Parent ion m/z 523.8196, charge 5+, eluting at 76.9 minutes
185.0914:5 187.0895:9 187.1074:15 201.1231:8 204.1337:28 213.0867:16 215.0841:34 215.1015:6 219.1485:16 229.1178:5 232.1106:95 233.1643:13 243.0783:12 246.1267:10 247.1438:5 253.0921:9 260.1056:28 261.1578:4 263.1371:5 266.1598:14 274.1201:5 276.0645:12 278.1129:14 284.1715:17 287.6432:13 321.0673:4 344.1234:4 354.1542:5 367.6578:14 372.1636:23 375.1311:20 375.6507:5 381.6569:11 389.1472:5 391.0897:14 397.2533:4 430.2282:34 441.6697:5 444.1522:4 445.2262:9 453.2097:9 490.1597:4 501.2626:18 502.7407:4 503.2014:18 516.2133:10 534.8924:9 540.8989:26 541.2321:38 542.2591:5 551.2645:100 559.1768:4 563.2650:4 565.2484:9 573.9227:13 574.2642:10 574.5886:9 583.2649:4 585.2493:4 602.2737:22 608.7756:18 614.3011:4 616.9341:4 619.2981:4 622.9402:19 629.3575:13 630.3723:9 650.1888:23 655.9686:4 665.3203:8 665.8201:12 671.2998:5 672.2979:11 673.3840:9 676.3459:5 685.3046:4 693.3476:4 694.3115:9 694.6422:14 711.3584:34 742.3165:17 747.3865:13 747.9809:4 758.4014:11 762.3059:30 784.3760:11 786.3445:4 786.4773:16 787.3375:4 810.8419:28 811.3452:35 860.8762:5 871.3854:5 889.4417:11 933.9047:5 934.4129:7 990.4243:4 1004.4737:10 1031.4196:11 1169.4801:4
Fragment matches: 284.1715 [y2], 397.2533 [y3], 614.3011 [y5], 711.3584 [y6], 871.3854 [y7], 1031.4196 [y8], 516.2133 [y8++], 742.3165 [y12++], 810.8419 [y13++], 540.8989 [y13+++], 573.9227 [y14+++], 933.9047 [y15++], 622.9402 [y15+++], 655.9686 [y16+++], 694.3115 [y17+++], 260.1056 [b2], 375.1311 [b3], 650.1888 [b5], 266.1598 [y2-H2O], 1169.4801 [y19-H2O++], 232.1106 [a2], 391.0897 [internal DC[+57.0215]D], 453.2097 [internal HDSL], 490.1597 [internal VDC[+57.0215]D], 541.2321 [y13+++ isotope], 694.6422 [y17+++ isotope], 811.3452 [y13++ isotope], 934.4129 [y15++ isotope]
Best match: C[+57.0215]VDC[+57.0215]DVFVHDSLHC[+57.0215]C[+57.0215]PGC[+57.0215]IHK [0.99]
Elemental formula: C107H163N33O34S5
Precursor mass error: -1.1 ppm
Bonds covered: 14 of 20
Precursor neutral mass: 2614.062 Da

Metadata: Derived from Homo sapiens. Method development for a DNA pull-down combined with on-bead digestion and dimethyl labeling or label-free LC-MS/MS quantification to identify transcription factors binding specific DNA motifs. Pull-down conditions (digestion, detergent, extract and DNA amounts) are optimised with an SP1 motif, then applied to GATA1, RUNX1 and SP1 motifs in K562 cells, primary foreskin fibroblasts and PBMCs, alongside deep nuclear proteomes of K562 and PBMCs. Sample details: strain: K562; treatment: none (nuclear proteome); extract: nuclear extract, FASP digest; method: label-free, SAX fractionation; fraction: SAX pH 6. The fragmentation method was HCD.